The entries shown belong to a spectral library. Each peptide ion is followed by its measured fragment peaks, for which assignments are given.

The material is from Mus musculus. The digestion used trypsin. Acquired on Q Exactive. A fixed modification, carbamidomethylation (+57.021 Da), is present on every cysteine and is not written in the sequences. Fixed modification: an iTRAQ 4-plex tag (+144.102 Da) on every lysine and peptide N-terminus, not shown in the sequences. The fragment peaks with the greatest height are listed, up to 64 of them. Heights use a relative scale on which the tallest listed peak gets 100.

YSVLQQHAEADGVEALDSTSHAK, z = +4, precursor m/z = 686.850
102.055 11 imm(E)
110.071 76 imm(H)
120.081 8
136.076 19 imm(Y)
145.109 42 whole tag
173.092 9 AE-CO internal
175.119 19
201.087 13 AE internal
209.103 14 HA internal
229.118 8 VE internal
245.173 11
250.159 27 y3++
255.145 27
272.172 19
273.168 27
291.215 60 y1+
293.675 15 y4++
308.173 21 b1+
362.252 95 y2+
387.716 15 y6++
395.205 13 b2+
436.268 20
464.263 36
466.278 12 a3+
476.264 9 b3-H2O+
486.774 21
494.274 53 b3+
499.311 43 y3+
500.771 35 b7++
521.285 16
536.290 24 b8++
574.334 8
582.304 24
586.344 41 y4+
600.811 37 b9++
607.358 40 b4+
636.330 14 b10++
677.845 30
693.843 30 b11++
713.845 9 b12-NH3++
722.354 100 b12++
735.417 41 b5+
752.444 10
757.891 24
771.889 23 b13++
772.391 24 b13++ isotope
774.425 37 y6+
790.408 14
798.379 21
836.409 33 b14++
863.477 38 b6+
871.927 15 b15++
889.450 51 y7+
911.462 12
937.479 13
1002.535 24 y8+
1012.511 15
1073.572 15 y9+
1099.543 57
1202.616 16 y10+
1209.593 12
1210.585 17 y22-NH3++
1227.600 71
1228.603 80
Est. probability: 0.99